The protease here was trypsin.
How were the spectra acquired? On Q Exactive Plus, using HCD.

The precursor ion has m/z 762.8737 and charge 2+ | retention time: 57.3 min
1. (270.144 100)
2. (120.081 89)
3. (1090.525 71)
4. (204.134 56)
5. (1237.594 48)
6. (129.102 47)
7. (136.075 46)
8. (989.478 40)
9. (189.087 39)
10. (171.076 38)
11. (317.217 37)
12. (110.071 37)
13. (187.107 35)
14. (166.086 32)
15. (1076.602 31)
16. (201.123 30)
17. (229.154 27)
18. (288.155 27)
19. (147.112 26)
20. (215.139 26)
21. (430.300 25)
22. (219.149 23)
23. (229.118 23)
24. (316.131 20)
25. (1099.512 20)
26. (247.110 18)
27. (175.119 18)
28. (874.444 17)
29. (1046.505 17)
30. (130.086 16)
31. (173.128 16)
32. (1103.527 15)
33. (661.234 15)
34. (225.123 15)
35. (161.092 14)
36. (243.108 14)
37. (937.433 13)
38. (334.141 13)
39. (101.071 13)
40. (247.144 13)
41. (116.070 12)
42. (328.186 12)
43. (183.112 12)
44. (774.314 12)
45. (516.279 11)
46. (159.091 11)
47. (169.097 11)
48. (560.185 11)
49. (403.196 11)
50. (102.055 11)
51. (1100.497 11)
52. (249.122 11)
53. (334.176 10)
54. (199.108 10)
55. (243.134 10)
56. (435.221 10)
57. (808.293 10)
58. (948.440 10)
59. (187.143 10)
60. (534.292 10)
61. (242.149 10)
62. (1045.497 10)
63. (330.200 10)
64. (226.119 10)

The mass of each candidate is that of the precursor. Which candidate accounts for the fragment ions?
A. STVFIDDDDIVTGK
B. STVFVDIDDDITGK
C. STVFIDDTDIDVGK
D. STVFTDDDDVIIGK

The answer is D, STVFTDDDDVIIGK.

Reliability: almost certain, 99%
What each peak is: 120.081 [imm. F], 129.102 [y1-H2O], 130.086 [y1-NH3], 147.112 [y1], 161.092 [a2], 171.076 [b2-H2O], 173.128 [internal-TV-CO], 183.112 [internal-TV-H2O], 187.107 [y2-NH3], 189.087 [b2], 201.123 [internal-TV], 204.134 [y2], 219.149 [internal-VF-CO], 247.144 [internal-VF], 249.122 [internal-FT], 270.144 [b3-H2O], 288.155 [b3], 317.217 [y3], 328.186 [internal-DVI], 430.300 [y4], 435.221 [b4], 874.444 [y8], 989.478 [y9], 1090.525 [y10], 1237.594 [y11]